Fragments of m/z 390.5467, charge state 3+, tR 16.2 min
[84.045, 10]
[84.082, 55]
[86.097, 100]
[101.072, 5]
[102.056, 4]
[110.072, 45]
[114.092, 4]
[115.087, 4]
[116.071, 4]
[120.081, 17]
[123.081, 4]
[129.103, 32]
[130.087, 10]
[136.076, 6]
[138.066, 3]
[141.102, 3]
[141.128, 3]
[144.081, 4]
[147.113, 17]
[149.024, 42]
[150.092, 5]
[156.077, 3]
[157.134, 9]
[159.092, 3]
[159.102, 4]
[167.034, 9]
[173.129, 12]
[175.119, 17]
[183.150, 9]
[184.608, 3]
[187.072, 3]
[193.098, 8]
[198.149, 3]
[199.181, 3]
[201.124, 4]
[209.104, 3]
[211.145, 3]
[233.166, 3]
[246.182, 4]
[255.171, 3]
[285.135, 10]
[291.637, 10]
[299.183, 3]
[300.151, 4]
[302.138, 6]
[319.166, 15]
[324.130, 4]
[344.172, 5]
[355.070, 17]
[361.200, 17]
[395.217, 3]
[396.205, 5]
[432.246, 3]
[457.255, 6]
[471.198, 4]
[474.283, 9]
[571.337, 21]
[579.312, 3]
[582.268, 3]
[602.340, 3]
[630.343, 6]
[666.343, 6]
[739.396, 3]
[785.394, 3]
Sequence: KFHADPLWR
Match confidence: high
Mods: none
Molecular formula: C56H80N16O12
Precursor mass error: +3.5 ppm
Matched intensity: 55%
Cleavages seen: 4 of 8
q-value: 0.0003
Protein: Mannosylglycerate hydrolase MGH1-like glycoside hydrolase domain-containing protein (NITMOv2_0996, A0A0K2G902)
Precursor neutral mass: 1168.618 Da
Residues whose order the peaks leave open: K1-D5
Assigned peaks:
175.12: y1
361.20: y2
474.28: y3
571.34: y4
300.15: b5++
344.17: y2-NH3
457.26: y3-NH3
739.40: y6-H2O
395.22: b3-H2O
396.21: b3-NH3
582.27: b5-NH3
291.64: b5-NH3++
183.15: int(PL-CO)
187.07: int(AD)
209.10: int(HA)
211.15: int(PL)
285.14: int(FH)
324.13: int(HAD)
471.20: int(FHAD)
84.08: Imm-K-NH3
86.10: Imm-L/I
110.07: Imm-H
120.08: Imm-F
159.09: Imm-W

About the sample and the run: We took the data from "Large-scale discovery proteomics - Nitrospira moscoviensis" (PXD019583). Material from Nitrospira moscoviensis was analysed. Sample details: strain: M-1; genome: NZ_CP011801.1; material: cells; medium: NOB mineral salts medium with nitrite; setting: membrane bioreactor, steady state; extract: membrane protein fraction (DDM solubilised). The digesting enzyme was trypsin. MS used: Q Exactive.